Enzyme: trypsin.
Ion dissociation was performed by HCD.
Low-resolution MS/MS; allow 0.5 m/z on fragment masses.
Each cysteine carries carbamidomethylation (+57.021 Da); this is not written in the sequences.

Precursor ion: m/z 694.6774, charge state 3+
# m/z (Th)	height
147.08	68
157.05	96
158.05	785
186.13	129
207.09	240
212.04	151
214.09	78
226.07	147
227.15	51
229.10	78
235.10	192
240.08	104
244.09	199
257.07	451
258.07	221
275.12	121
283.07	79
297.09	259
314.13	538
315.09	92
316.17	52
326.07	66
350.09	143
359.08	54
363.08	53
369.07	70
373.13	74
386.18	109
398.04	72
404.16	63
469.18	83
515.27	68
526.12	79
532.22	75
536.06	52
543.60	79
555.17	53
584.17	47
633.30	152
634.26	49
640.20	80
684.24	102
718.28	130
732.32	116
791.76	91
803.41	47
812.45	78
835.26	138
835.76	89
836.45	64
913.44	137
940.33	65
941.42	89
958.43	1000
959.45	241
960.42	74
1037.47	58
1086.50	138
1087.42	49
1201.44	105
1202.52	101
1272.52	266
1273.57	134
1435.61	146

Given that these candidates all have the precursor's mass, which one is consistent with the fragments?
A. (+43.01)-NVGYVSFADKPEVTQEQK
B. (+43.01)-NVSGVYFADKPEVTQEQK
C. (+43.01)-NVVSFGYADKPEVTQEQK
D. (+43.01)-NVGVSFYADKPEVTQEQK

(+43.01)-NVGVSFYADKPEVTQEQK, listed as D. In terms of matched b and y ions, the counts are 16 for A, 15 for B, 16 for C and 19 for D.

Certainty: highly likely, 90%
What each peak is: y1 (147.08), y2 (275.12), y3 (404.16), y4 (532.22), y5 (633.30), y6 (732.32), y8 (958.43), y9 (1086.50), y9^2+ (543.60), y10 (1201.44), y11 (1272.52), y12 (1435.61), y12^2+ (718.28), y13^2+ (791.76), y14^2+ (835.26), y16^2+ (913.44), b1 (158.05), b2 (257.07), b3 (314.13), b4^2+ (207.09), y3-H2O (386.18), y4-NH3 (515.27), y8-H2O (940.33), y8-NH3 (941.42), b2-NH3 (240.08), b3-NH3 (297.09), a2 (229.10), y5 13C (634.26), y8 13C (959.45), y9 13C (1087.42), y11 13C (1273.57)